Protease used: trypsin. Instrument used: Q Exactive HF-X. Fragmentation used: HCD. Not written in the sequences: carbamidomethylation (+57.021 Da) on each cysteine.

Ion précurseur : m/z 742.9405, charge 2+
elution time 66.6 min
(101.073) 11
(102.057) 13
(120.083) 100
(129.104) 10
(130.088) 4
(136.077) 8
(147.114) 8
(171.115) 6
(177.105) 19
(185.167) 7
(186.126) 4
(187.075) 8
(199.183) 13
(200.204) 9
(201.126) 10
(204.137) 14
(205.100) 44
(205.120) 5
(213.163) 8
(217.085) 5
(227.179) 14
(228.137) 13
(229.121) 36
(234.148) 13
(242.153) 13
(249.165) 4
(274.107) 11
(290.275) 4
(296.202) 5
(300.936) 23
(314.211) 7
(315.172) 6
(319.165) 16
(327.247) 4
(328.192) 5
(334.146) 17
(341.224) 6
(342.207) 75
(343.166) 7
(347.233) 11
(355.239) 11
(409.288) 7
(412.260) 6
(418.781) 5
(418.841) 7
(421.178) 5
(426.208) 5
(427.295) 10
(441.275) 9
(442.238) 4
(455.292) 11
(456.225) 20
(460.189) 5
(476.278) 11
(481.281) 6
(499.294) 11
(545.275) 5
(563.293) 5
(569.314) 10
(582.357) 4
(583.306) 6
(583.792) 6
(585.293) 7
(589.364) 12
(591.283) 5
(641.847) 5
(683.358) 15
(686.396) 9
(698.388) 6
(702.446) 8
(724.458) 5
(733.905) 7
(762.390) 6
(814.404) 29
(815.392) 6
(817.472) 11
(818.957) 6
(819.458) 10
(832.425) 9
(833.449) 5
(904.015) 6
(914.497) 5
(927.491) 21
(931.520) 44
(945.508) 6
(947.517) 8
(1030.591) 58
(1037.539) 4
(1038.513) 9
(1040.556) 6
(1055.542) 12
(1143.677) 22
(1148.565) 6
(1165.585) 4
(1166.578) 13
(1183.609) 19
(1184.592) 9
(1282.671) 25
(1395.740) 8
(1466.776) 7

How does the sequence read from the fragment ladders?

The 2+ precursor at m/z 742.9405 corresponds to a neutral mass of 1483.866 Da.

y series read C-terminus first; origin at water plus a proton (19.018):
y1 147.114: +128.096 = K
y2 234.148: +87.034 = S
y3 347.233: +113.085 = L/I
y4 476.278: +129.045 = E
y5 589.364: +113.086 = L/I
y6 702.446: +113.082 = L/I
y7 817.472: +115.026 = D
y8 931.520: +114.048 = N
y9 1030.591: +99.071 = V
y10 1143.677: +113.086 = L/I
How far from the last y ion to MH+? 341.20 = a gap, not read here

b ions, from the N-terminus, starting at a proton (1.007):
b2 229.121: +228.114 = a gap that fits D + L/I, or E + V (order open)
b3 342.207: +113.086 = L/I
b4 455.292: +113.085 = L/I

Reading, N- to C-terminus: [228.114]LLVNDLLELSK (unresolved stretches are given as masses). L is written for L/I.

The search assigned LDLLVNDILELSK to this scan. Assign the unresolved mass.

LD accounts for the 228.114 gap (calc. 228.111).
Total: 1483.850 Da calculated, 1483.866 Da from the precursor.

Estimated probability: 99%
Fragment annotation: 102.057 Imm-E, 129.104 y1-H2O, 130.088 y1-NH3, 147.114 y1, 201.126 a2, 229.121 b2, 234.148 y2, 314.211 a3, 342.207 b3, 343.166 internal-NDI, 347.233 y3, 427.295 a4, 441.275 internal-DLLV, 442.238 internal-LVND, 455.292 b4, 476.278 y4, 589.364 y5, 686.396 y12++, 702.446 y6, 817.472 y7, 914.497 y8-NH3, 931.520 y8, 1030.591 y9, 1143.677 y10
Probable co-eluting peptide: FGESGLGLAIVQQLMNLHDGK, 3+, precursor 743.06. Ions: 204.137 y2, 205.100 b2, 319.165 y3, 334.146 b3, 421.178 b4, 456.225 y4, 569.314 y5, 591.283 b6, 683.358 y6, 832.425 b9, 1055.542 y9, 1183.609 y10, 1282.671 y11